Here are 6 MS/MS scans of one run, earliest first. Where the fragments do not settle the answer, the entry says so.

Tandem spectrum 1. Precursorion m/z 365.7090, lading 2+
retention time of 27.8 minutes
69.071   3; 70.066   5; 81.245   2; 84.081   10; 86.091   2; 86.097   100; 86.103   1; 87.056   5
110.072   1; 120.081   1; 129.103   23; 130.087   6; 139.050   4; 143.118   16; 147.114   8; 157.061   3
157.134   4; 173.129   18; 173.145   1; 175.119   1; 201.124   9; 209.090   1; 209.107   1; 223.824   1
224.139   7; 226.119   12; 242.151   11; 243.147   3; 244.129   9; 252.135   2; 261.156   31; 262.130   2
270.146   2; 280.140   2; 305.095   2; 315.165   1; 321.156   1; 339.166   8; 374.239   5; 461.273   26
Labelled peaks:
147.11	y1 +K
261.16	y2 +N
374.24	y3 +L
461.27	y4 +S
157.06	b2 +[+27.9949]-AG
270.15	b3 +I
129.10	y1-H2O
130.09	y1-NH3
243.15	y2-H2O
244.13	y2-NH3
139.05	b2-H2O
252.14	b3-H2O
339.17	b4-H2O
242.15	a3
173.13	internal IS-CO
201.12	internal IS
315.17	internal SLN
84.08	Imm-K-NH3
86.10	Imm-L/I
87.06	Imm-N
ID: [+27.9949]-AGISLNK, probability 0.85 or other, probability 0.15

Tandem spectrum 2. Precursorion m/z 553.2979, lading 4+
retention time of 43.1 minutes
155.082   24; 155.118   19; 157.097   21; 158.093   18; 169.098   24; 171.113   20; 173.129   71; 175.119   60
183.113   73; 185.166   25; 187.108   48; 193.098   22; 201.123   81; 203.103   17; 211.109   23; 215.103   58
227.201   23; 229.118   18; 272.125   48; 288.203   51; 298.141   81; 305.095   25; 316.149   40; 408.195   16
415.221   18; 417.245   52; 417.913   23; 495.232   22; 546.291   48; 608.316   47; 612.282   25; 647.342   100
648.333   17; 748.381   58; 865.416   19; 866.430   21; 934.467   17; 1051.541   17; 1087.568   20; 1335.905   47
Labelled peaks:
175.12	y1 +R
288.20	y2 +L
417.25	y3 +E
546.29	y4 +E
647.34	y5 +T
748.38	y6 +T
1087.57	y9 +PEI
648.33	y11^2 +HA
215.10	b2 +VD
316.15	b3 +T
415.22	b4 +V
158.09	y1-NH3
298.14	b3-H2O
187.11	a2
169.10	internal AP
173.13	internal TV-CO
183.11	internal TV-H2O
201.12	internal TV
203.10	internal TT
ID: VDTVVISAQHAPEITTEELR with an M+2 precursor, probability 0.98

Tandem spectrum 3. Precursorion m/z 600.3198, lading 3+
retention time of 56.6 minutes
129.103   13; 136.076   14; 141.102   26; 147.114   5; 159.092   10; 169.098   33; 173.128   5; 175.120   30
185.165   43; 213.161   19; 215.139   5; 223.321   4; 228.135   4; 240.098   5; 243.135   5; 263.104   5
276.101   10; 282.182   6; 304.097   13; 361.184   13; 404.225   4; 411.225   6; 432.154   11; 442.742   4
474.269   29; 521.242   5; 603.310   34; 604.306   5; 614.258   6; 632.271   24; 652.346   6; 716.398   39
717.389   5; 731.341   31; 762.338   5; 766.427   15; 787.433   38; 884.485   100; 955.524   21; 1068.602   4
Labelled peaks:
175.12	y1 +R
361.18	y3 +GE
474.27	y4 +L
603.31	y5 +E
716.40	y6 +I
787.43	y7 +A
884.49	y8 +P
442.74	y8^2
955.52	y9 +A
1068.60	y10 +L
632.27	b5
731.34	b6 +V
614.26	b5-H2O
141.10	internal AP-CO
169.10	internal AP
185.17	internal VL-CO
213.16	internal VL
215.14	internal IE-CO
228.14	internal QV
243.14	internal IE
282.18	internal LAP
411.23	internal PAIE
ID: [+43.0058]-VTMEQVLAPAIELGER, probability 0.80 or other, probability 0.20

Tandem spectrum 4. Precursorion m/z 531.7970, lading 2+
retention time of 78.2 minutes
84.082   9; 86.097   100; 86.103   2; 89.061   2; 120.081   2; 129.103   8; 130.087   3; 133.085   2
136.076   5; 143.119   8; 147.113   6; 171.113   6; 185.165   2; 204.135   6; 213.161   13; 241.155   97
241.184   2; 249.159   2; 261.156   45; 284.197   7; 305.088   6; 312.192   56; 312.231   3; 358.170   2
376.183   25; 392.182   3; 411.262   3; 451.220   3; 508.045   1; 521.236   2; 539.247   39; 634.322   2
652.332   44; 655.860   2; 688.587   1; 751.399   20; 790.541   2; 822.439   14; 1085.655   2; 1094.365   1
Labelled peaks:
147.11	y1 +K
204.14	y2 +G
261.16	y3 +G
376.18	y4 +D
539.25	y5 +Y
652.33	y6 +L
751.40	y7 +V
822.44	y8 +A
241.16	b2 +[+27.9949]-VL
312.19	b3 +A
411.26	b4 +V
129.10	y1-H2O
130.09	y1-NH3
358.17	y4-H2O
521.24	y5-H2O
634.32	y6-H2O
213.16	a2
284.20	a3
143.12	internal AV-CO
171.11	internal AV
392.18	internal LYD
84.08	Imm-K-NH3
86.10	Imm-L/I
136.08	Imm-Y
ID: [+27.9949]-VLAVLYDGGK, probability 0.90

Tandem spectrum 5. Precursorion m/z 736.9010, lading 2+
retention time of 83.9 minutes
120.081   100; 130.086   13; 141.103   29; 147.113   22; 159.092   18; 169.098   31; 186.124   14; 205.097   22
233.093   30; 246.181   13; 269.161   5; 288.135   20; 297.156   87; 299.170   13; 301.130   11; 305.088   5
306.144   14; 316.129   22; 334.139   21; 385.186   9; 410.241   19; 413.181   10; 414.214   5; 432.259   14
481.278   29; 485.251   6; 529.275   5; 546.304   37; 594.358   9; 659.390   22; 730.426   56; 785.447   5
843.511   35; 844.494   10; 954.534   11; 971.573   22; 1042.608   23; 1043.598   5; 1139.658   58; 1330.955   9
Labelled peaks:
147.11	y1 +K
246.18	y2 +V
432.26	y3 +W
546.30	y4 +N
659.39	y5 +I
730.43	y6 +A
843.51	y7 +L
971.57	y8 +Q
1042.61	y9 +A
1139.66	y10 +P
233.09	b2 +[+27.9949]-GF
334.14	b3 +T
130.09	y1-NH3
529.28	y4-NH3
316.13	b3-H2O
413.18	b4-H2O
205.10	a2
306.14	a3
141.10	internal PA-CO
169.10	internal PA
297.16	internal PAQ
299.17	internal AIN
301.13	internal NW
410.24	internal PAQL
414.21	internal INW
481.28	internal PAQLA
485.25	internal AINW
120.08	Imm-F
159.09	Imm-W
ID: [+27.9949]-GFTPAQLAINWVK, probability 0.85 or other, probability 0.15

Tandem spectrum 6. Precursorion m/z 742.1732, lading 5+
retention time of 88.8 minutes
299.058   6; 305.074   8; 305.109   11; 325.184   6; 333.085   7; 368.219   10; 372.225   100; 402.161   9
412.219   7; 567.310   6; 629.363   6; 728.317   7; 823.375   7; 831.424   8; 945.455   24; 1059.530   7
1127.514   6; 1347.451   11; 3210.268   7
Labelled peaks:
372.23	y3 +PQK
629.36	y6 +ASV
831.42	y8 +SD
945.46	y9 +N
402.16	b4
728.32	b7-NH3
333.09	internal GC[+57.0215]D
412.22	internal ISPN
ID: NTGEITELAGC[+57.0215]DYLTISPNLLEELLNSDASVPQK with an M+2 precursor, probability 0.50 or NTGEITELAGC[+57.0215]DYLTISPN[+0.9840]LLEELLNSDASVPQK with an M+1 precursor, probability 0.05 or other, probability 0.45
The 1 Da shift has two readings: isotope or deamidation.

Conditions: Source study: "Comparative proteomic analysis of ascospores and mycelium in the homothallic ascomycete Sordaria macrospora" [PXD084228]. Species of origin: Sordaria macrospora. Experimental condition: genotype: wild type; medium: SWG medium. For digestion, trypsin was used. Fragment spectra were generated by HCD and measured on Q Exactive HF.